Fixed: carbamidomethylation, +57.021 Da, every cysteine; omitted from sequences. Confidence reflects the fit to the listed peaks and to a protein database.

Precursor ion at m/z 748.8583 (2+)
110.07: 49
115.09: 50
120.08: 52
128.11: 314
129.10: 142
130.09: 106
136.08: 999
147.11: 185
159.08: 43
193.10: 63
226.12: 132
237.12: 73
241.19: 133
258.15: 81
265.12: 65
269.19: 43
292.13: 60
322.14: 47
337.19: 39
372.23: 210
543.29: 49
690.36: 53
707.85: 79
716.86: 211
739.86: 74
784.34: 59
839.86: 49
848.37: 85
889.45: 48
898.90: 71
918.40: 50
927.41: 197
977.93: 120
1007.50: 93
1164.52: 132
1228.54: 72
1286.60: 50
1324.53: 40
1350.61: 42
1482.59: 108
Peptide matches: unknown
Neutral mass: 1495.702 Da

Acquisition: The analysed material came from Homo sapiens. The sample: material: integrin adhesion complexes from keratinocytes; time: 72 h culture; extract: DTBP-crosslinked integrin adhesion complex isolation, in-gel trypsin digestion. Proteolysis: trypsin. Instrument of acquisition: Q Exactive HF.